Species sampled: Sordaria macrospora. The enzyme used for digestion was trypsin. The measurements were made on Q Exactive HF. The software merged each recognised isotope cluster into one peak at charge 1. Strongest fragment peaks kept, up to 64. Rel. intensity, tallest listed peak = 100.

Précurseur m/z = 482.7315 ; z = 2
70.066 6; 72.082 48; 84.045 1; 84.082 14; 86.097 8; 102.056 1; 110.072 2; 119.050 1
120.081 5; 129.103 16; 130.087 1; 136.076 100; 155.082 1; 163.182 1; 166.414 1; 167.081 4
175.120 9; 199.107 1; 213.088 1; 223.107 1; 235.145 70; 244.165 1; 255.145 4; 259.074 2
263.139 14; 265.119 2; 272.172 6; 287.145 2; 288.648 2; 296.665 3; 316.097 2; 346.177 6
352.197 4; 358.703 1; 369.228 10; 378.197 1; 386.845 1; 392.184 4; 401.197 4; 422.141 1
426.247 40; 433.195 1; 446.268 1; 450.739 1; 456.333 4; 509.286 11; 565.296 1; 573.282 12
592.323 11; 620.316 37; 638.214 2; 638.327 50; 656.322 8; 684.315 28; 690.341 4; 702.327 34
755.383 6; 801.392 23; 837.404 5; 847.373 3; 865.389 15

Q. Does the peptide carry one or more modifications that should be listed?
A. Yes, report formylation on T3 and oxidation on M4.

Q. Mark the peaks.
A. 175.120 (y1 +R); 272.172 (y2 +P); 369.228 (y3 +P); 426.247 (y4 +G); 573.282 (y5 +M[Oxidation]); 287.145 (y5²⁺); 702.327 (y6 +T[Formyl]); 865.389 (y7 +Y); 433.195 (y7²⁺); 263.139 (b2 +VY); 392.184 (b3 +T[Formyl]); 255.145 (y2-NH3); 352.197 (y3-NH3); 509.286 (y5-CH4SO); 638.327 (y6-CH4SO); 684.315 (y6-H2O); 801.392 (y7-CH4SO); 847.373 (y7-H2O); 401.197 (y7-CH4SO²⁺); 235.145 (a2); 155.082 (int. GP); 70.066 (imm(P)); 72.082 (imm(V)); 136.076 (imm(Y))

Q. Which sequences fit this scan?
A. VYT[Formyl]M[Oxidation]GPPR
Probability correct: 90%

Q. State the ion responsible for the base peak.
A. You are looking at imm(Y) at m/z 136.076, which corresponds to the immonium ion of tyrosine.

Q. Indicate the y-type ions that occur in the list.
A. y1, y2, y3, y4, y5, y6 and y7.

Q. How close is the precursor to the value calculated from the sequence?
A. Against the calculated m/z of 482.7315, the error is 0.0 ppm.